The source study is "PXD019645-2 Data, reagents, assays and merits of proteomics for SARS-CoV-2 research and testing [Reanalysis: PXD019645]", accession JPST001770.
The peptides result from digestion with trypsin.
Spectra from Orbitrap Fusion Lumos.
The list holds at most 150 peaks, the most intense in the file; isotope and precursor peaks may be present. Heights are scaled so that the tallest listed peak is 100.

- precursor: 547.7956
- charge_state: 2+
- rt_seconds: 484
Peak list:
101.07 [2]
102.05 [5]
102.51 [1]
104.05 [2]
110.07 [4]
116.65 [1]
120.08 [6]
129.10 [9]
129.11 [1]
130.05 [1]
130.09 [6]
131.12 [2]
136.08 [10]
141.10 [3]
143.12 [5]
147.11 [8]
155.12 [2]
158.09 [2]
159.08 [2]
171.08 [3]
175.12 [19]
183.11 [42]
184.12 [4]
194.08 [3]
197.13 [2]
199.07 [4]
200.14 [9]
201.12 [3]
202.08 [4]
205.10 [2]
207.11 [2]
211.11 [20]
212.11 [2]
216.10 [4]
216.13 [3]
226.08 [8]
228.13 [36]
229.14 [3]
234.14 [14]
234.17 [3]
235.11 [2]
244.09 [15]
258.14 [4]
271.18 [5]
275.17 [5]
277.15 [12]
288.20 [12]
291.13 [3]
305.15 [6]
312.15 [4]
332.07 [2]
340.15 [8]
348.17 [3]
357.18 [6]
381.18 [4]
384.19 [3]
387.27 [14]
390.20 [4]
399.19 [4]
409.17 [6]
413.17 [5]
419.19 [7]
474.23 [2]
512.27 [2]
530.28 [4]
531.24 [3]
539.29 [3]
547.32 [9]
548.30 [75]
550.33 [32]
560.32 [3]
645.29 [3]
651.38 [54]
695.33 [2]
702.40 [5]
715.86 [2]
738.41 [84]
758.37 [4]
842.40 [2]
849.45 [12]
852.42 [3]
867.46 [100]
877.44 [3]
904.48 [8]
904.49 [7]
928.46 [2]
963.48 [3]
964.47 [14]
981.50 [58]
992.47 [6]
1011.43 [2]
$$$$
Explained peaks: {"867.46": "y7", "738.41": "y6", "981.50": "y8", "651.38": "y5", "228.13": "b2", "550.33": "y4", "211.11": "b2-NH3", "175.12": "y1", "244.09": "int(NE)", "964.47": "y8-NH3", "387.27": "y3", "288.20": "y2", "849.45": "y7-H2O", "136.08": "immonium Y", "200.14": "a2", "340.15": "b3-NH3", "226.08": "int(NE-H2O)", "357.18": "b3", "271.18": "y2-NH3", "102.05": "immonium E", "216.10": "int(NE-CO)", "229.14": "b2 isotope", "539.29": "prec-NH3++", "963.48": "y8-H2O", "158.09": "y1-NH3", "212.11": "b2-NH3 isotope"}
Call: LNESTYVLR
ID confidence: very high
Mods: none | Molecular formula: C48H79N13O16 | Monoisotopic mass: 1093.5768 Da | Cleavages seen: 8 of 8 | Neutral mass: 1093.577 Da